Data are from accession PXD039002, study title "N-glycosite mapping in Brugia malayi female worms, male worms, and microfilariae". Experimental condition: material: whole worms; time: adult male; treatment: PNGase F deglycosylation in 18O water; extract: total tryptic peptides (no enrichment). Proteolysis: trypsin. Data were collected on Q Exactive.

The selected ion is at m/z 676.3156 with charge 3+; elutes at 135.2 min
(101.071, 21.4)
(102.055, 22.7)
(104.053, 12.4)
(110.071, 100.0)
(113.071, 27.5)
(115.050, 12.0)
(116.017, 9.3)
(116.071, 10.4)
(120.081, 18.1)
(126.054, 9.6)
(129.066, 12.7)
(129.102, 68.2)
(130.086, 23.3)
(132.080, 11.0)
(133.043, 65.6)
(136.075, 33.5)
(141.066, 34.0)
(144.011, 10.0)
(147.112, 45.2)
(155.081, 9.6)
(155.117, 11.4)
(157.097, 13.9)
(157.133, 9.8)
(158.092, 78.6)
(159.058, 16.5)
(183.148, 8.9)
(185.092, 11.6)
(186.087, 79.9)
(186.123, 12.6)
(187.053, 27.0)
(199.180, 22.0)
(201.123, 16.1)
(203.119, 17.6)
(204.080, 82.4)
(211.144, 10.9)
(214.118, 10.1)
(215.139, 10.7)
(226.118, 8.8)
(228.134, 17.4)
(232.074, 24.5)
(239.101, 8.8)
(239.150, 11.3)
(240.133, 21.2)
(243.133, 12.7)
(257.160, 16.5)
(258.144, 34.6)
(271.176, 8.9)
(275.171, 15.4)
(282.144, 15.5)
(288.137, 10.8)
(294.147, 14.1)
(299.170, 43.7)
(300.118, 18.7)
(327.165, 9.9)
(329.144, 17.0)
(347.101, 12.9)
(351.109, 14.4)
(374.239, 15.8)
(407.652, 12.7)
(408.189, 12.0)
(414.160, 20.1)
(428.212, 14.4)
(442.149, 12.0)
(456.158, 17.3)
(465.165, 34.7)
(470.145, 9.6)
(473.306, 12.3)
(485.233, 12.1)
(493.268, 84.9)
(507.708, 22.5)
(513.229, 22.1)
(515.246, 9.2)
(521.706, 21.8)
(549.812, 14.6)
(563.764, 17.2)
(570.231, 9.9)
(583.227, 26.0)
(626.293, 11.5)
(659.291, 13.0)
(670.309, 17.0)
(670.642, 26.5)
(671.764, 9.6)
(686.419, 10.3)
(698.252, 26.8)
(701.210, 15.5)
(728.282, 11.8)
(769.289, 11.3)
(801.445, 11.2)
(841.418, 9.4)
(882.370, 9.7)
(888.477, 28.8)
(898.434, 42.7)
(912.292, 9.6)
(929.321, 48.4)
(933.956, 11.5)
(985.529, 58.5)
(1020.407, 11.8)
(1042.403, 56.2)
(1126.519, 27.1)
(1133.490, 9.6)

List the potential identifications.
#1 C[Carbamidomethyl]ADGC[Carbamidomethyl]HLDLPSDNVVVQK (confidence 99%)

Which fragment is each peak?
101.071  immonium Q
110.071  immonium H
129.102  y1-H2O
130.086  y1-NH3
133.043  a1
147.112  y1
157.097  internal-PS-CO
183.148  internal-LP-CO
185.092  internal-PS
186.123  internal-NV-CO
204.080  a2
211.144  internal-LP
214.118  internal-NV
228.134  internal-VQ
232.074  b2
257.160  y2-H2O
258.144  y2-NH3
275.171  y2
300.118  internal-PSD
329.144  internal-DNV
347.101  b3
351.109  b6^2
374.239  y3
407.652  b7^2
414.160  internal-PSDN
428.212  internal-DNVV
456.158  b8-H2O^2
465.165  b8^2
470.145  internal-DGC[Carbamidomethyl]H
473.306  y4
493.268  y9^2
513.229  internal-PSDNV
521.706  b9^2
549.812  y10^2
570.231  b10^2
670.309  precursor-H2O^3
670.642  precursor-NH3^3
686.419  y6
701.210  b6
728.282  b13^2
801.445  y7
888.477  y8
898.434  y16^2
929.321  b8
933.956  y17^2
985.529  y9
1042.403  b9

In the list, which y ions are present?
y1, y2, y3, y4, y6, y7, y8, y9, y10, y16 and y17.